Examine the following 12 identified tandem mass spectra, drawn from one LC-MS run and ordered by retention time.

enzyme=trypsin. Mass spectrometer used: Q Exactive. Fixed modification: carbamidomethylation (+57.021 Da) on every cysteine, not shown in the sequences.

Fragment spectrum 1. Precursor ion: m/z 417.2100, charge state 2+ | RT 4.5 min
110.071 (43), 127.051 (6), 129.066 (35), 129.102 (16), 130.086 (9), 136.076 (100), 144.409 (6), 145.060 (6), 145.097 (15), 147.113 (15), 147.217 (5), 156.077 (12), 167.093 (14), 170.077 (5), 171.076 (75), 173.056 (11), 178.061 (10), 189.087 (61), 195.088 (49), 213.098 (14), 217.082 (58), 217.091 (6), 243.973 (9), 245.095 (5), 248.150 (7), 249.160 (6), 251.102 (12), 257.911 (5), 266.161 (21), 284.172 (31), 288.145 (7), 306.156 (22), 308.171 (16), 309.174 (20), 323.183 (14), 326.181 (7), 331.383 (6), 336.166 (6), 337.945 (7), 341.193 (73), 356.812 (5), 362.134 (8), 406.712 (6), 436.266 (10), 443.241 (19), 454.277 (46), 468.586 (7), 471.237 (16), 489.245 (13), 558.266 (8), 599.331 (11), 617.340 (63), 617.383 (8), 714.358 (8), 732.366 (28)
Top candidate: TDYIGHK - 99%
Calculated monoisotopic mass: 832.4079 Da
Annotation:
ion	m/z
imm H	110.071
y1-18	129.102
y1-17	130.086
imm Y	136.076
y1	147.113
int. GH-28	167.093
a2	189.087
int. GH	195.088
b2	217.082
y2-18	266.161
y2	284.172
int. IGH	308.171
y5^2+	309.174
y3-18	323.183
y3	341.193
b3-18	362.134
y4-18	436.266
y4	454.277
int. YIGH	471.237
y5	617.340
y6-18	714.358
y6	732.366

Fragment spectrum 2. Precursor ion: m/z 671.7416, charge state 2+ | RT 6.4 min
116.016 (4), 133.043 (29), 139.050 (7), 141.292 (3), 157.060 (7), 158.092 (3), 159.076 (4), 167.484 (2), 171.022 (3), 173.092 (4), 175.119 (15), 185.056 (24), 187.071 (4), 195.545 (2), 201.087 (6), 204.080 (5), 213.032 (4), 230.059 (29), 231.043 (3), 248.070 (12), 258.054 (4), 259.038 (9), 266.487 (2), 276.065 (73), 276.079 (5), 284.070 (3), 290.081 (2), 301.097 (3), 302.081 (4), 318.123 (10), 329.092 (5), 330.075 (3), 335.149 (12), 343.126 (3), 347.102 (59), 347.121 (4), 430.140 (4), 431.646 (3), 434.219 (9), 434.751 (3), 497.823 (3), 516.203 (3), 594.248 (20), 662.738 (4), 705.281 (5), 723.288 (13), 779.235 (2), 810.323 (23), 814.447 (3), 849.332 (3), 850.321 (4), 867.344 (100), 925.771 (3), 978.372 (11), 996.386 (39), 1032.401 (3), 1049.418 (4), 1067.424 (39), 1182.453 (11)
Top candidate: CDAEGSECVCR - 99%
Calculated monoisotopic mass: 1341.4748 Da
Annotation:
ion	m/z
a1	133.043
y1-17	158.092
int. DA-28	159.076
int. AE-28	173.092
y1	175.119
int. DA	187.071
int. AE	201.087
a2	248.070
b2-18	258.054
b2	276.065
int. EC	290.081
y2-17	318.123
b3-18	329.092
y2	335.149
b3	347.102
y3	434.219
y4	594.248
prec-18^2+	662.738
y5-18	705.281
y5	723.288
y6	810.323
y7-18	849.332
y7-17	850.321
y7	867.344
y8-18	978.372
y8	996.386
y9-18	1049.418
y9	1067.424
y10	1182.453

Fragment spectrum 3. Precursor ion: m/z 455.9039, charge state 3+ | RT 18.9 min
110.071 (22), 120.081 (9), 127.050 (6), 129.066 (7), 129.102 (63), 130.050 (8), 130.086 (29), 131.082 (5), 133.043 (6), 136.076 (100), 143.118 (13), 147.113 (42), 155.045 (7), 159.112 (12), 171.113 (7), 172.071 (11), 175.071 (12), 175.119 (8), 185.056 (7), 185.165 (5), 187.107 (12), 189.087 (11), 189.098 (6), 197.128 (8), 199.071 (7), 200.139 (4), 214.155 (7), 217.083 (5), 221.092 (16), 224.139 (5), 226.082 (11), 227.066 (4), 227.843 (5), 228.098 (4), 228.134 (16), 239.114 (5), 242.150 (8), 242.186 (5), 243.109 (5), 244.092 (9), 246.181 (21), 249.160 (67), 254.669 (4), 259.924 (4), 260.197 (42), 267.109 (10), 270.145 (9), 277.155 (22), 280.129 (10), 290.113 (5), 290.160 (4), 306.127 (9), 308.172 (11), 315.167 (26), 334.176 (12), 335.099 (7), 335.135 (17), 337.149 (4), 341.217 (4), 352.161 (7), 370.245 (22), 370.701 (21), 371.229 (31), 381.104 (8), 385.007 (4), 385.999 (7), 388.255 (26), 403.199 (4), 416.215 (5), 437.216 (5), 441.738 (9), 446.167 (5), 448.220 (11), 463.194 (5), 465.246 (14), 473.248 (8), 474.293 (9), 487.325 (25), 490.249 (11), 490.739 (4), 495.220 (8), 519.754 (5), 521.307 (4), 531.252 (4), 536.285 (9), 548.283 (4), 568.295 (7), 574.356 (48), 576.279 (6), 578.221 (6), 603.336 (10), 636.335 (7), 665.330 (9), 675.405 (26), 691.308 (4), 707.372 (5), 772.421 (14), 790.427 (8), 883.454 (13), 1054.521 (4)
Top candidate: IYGNQDTSVQLK - 99%
Calculated monoisotopic mass: 1364.6936 Da
Annotation:
ion	m/z
y1-18	129.102
y1-17	130.086
imm Y	136.076
y1	147.113
int. SV-28	159.112
int. GN	172.071
int. SV	187.107
int. TS	189.087
int. DT-18	199.071
int. VQ-28	200.139
int. QL-28	214.155
int. DT	217.083
int. YG	221.092
int. VQ	228.134
int. QL	242.150
y2-18	242.186
int. NQ	243.109
int. QD	244.092
a2	249.160
y2	260.197
b2	277.155
int. SVQ	315.167
b3	334.176
int. YGN	335.135
int. VQL	341.217
y3-18	370.245
y3-17	371.229
y3	388.255
int. TSVQ	416.215
b4	448.220
int. YGNQ	463.194
y4	487.325
a5	548.283
y5	574.356
b5	576.279
y6	675.405
b6	691.308
y7-18	772.421
y7	790.427

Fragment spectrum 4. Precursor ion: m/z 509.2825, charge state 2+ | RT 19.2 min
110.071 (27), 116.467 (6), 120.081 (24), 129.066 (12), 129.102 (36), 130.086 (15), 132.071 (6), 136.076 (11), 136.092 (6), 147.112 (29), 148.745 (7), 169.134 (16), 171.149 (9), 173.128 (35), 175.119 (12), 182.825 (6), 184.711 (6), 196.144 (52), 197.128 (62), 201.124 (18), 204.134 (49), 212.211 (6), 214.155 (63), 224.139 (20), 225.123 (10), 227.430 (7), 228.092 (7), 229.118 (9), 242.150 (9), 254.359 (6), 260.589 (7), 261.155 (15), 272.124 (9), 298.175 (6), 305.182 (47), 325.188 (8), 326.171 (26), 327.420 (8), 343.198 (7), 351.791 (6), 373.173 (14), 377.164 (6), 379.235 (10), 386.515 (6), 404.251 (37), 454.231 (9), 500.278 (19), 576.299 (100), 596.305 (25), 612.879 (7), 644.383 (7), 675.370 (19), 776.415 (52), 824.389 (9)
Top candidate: QITVGDVTGK - 99%
Calculated monoisotopic mass: 1016.5502 Da
Annotation:
ion	m/z
y1-18	129.102
y1-17	130.086
y1	147.112
int. TV-28	173.128
int. TV	201.124
y2	204.134
a2	214.155
b2-18	224.139
b2-17	225.123
b2	242.150
int. VGD	272.124
y3	305.182
b3-18	325.188
b3-17	326.171
b3	343.198
int. TVGD	373.173
y4	404.251
prec-18^2+	500.278
y6	576.299
b6-18	596.305
y7	675.370
y8	776.415

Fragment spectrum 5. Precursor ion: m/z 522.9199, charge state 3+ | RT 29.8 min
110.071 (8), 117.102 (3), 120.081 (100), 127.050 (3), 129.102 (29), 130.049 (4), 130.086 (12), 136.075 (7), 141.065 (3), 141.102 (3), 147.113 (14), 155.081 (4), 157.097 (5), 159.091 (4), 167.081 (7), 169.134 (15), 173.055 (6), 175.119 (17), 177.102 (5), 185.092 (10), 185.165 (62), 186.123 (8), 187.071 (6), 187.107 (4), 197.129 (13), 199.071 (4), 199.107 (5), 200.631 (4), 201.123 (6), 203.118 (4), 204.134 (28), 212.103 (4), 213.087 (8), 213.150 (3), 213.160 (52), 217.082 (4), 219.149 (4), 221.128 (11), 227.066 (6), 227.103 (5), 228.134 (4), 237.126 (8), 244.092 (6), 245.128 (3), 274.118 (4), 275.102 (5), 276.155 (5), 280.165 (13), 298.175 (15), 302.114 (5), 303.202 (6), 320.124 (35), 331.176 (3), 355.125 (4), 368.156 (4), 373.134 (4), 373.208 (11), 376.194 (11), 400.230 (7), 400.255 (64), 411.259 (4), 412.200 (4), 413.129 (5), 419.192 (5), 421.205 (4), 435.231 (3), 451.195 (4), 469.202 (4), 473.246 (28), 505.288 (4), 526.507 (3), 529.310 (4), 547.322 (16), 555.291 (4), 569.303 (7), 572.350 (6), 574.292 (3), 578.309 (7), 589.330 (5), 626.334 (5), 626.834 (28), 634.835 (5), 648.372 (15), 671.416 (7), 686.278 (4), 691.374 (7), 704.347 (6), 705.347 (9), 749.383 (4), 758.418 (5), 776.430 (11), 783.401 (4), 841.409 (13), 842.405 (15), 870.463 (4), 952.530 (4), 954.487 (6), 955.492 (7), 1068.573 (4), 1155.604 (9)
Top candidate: DGFVQDEGATFPVGK - 99%
Calculated monoisotopic mass: 1565.7362 Da
Annotation:
ion	m/z
imm F	120.081
y1-18	129.102
y1-17	130.086
y1	147.113
b2	173.055
y2-18	186.123
y2-17	187.107
y4^2+	200.631
y2	204.134
b3-18	302.114
y3	303.202
b3	320.124
int. QDE-18	355.125
int. QDE	373.134
y4	400.255
b4	419.192
y5	547.322
y6	648.372
y8-18	758.418
y8	776.430

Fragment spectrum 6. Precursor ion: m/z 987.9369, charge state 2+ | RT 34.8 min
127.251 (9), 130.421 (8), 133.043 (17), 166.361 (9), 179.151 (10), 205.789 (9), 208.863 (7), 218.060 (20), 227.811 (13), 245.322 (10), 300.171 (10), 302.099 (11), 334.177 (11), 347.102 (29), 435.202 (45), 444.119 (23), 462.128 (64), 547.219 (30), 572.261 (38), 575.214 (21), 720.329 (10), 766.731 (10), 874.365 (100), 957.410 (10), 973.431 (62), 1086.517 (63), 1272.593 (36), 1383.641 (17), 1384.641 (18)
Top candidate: CGEDLQWLVGNMHCQK - 99%
Calculated monoisotopic mass: 1973.8546 Da
Annotation:
ion	m/z
a1	133.043
b2	218.060
int. WL	300.171
int. GED	302.099
b3	347.102
y3	435.202
b4-18	444.119
b4	462.128
a5	547.219
y4	572.261
b5	575.214
y7	874.365
y8	973.431
y9	1086.517
y10	1272.593

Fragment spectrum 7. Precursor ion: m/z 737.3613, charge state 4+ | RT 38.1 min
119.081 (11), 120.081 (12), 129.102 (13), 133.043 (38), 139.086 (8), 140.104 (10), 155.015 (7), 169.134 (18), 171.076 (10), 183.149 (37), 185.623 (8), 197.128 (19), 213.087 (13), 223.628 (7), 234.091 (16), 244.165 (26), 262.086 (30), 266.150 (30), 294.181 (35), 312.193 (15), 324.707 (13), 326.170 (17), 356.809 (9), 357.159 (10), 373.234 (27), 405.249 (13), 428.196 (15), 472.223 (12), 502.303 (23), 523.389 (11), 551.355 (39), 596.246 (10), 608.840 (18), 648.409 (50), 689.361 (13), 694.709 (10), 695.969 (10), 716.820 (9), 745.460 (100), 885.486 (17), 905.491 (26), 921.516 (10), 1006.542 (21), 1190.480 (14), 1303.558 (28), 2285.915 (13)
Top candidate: CTEEGKWSPDLPVCAPITCPPPPIPK - 90%
Calculated monoisotopic mass: 2945.4126 Da
Annotation:
ion	m/z
y1-18	129.102
a1	133.043
int. PV-28	169.134
int. PV	197.128
int. PD	213.087
a2	234.091
y2	244.165
b2	262.086
int. PIT-18	294.181
int. PIT	312.193
y6^2+	324.707
int. PDL	326.170
int. PVC	357.159
y7^2+	373.234
int. PPPI	405.249
int. PVCA	428.196
int. PITC	472.223
int. PPPPI	502.303
y5	551.355
y11^2+	608.840
y6	648.409
y7	745.460
y8	905.491
y9	1006.542
b10	1190.480
b11	1303.558

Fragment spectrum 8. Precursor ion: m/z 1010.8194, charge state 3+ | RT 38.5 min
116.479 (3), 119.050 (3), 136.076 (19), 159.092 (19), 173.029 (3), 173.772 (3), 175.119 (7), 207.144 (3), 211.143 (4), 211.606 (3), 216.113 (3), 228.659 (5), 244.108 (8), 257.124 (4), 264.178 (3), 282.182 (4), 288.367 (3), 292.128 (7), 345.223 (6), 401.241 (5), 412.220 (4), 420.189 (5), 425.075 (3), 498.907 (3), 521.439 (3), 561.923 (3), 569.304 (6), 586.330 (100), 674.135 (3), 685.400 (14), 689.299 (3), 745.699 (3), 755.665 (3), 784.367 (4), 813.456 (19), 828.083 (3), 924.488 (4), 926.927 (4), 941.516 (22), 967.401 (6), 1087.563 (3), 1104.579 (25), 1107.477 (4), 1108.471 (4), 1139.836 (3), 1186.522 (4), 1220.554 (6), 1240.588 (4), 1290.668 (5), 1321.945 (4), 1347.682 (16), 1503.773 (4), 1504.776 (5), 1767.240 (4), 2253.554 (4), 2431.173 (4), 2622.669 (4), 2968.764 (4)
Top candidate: VSITCSGSSNNIGSYGVGWYQQVPGSGLR - 90%
Calculated monoisotopic mass: 3029.4301 Da
Annotation:
ion	m/z
imm Y	136.076
imm W	159.092
y1	175.119
int. GW-28	216.113
int. GW	244.108
int. QQ	257.124
b3-18	282.182
int. YQ	292.128
y3	345.223
b4	401.241
int. PGSGL	412.220
int. YQQ	420.189
y6-17	569.304
y6	586.330
y7	685.400
y8	813.456
y9-17	924.488
y9	941.516
y10-17	1087.563
y10	1104.579
b11	1107.477
b11 isotope	1108.471
b12	1220.554
y11	1290.668
y12	1347.682
y14	1503.773
y14 isotope	1504.776

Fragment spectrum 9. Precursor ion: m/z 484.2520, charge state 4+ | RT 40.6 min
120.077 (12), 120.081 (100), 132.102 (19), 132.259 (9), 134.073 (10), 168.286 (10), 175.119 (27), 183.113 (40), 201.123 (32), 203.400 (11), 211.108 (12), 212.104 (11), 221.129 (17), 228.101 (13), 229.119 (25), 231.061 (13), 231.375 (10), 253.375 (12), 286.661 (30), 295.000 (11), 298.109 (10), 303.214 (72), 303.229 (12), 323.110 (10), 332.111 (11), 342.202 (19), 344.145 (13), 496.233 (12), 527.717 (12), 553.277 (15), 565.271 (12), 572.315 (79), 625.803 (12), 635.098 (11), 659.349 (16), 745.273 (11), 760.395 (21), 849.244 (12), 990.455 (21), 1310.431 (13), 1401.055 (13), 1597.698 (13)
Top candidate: EVLLQTFLDDTSPGDKR - 99%
Calculated monoisotopic mass: 1932.9793 Da
Annotation:
ion	m/z
imm F	120.081
y1	175.119
a2	201.123
b2-18	211.108
b2	229.119
int. DD	231.061
y5^2+	286.661
y2	303.214
int. DDT	332.111
b3	342.202
int. LDD	344.145
y5	572.315
y11^2+	625.803
y6	659.349
y7	760.395
y9	990.455

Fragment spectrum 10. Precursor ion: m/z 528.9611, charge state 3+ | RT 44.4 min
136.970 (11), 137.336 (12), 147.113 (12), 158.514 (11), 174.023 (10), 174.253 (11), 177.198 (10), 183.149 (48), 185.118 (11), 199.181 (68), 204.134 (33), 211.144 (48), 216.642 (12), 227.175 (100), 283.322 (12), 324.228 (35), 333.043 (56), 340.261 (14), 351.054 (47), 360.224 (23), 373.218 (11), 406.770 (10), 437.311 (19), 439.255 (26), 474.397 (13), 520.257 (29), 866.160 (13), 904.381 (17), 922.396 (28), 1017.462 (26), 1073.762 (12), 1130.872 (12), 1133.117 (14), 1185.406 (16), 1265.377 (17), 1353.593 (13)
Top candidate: LLIPLLDGTECGVGK - 99%
Calculated monoisotopic mass: 1583.8593 Da
Annotation:
ion	m/z
y1	147.113
int. IP-28	183.149
a2	199.181
y2	204.134
int. IP	211.144
b2	227.175
int. LIP	324.228
b3	340.261
y4	360.224
b4	437.311
int. PLLD	439.255
y5	520.257
y9-18	904.381
y9	922.396
y10-18	1017.462

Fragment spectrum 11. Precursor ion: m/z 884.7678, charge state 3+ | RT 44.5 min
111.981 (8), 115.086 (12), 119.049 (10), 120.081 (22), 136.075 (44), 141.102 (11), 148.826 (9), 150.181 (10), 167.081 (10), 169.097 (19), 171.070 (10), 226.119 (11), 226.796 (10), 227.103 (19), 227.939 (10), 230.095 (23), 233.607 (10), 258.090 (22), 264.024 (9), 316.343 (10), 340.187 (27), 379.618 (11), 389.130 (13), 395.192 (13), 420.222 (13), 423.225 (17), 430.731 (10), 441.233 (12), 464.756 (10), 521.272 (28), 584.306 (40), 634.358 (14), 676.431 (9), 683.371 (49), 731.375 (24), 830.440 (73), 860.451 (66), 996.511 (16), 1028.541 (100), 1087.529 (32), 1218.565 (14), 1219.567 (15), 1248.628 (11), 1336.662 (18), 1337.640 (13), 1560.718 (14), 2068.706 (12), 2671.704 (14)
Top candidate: VPAGSTAVFPCMVSGYPAPEITWSK - 90%
Calculated monoisotopic mass: 2651.2764 Da
Annotation:
ion	m/z
imm F	120.081
imm Y	136.075
int. PA-28	141.102
int. PA	169.097
int. PAG	226.119
int. PE	227.103
int. PC-28	230.095
int. PC	258.090
int. PEI	340.187
int. PCM	389.130
int. PAPE	395.192
y3	420.222
y7^2+	430.731
int. PEIT	441.233
y4	521.272
b7	584.306
y5	634.358
b8	683.371
b9	830.440
y7	860.451
y9	1028.541
b11	1087.529
b12	1218.565
y23-18^2+	1219.567
y11	1248.628

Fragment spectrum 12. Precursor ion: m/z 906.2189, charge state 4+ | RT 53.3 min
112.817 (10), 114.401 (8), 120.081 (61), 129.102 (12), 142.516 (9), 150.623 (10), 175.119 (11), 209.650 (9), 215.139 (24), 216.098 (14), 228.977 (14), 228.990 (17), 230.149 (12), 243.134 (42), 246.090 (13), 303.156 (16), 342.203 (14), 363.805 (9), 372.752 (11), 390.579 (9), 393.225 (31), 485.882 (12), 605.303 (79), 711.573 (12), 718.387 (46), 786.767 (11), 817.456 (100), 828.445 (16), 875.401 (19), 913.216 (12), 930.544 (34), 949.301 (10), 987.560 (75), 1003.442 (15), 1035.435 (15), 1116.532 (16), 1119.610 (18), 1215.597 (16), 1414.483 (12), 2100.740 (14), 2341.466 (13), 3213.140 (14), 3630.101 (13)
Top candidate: LEVADM[+15.9949]QAELVTKPSVSVEFVTNMGIVIPDFAR - 90%
Calculated monoisotopic mass: 3620.8470 Da
Annotation:
ion	m/z
imm F	120.081
y1	175.119
a2	215.139
int. TN	216.098
int. TK	230.149
b2	243.134
int. NM	246.090
y5^2+	303.156
b3	342.203
y3	393.225
y5	605.303
y6	718.387
y7	817.456
y8	930.544
y9	987.560
b9	1003.442
b10	1116.532
b11	1215.597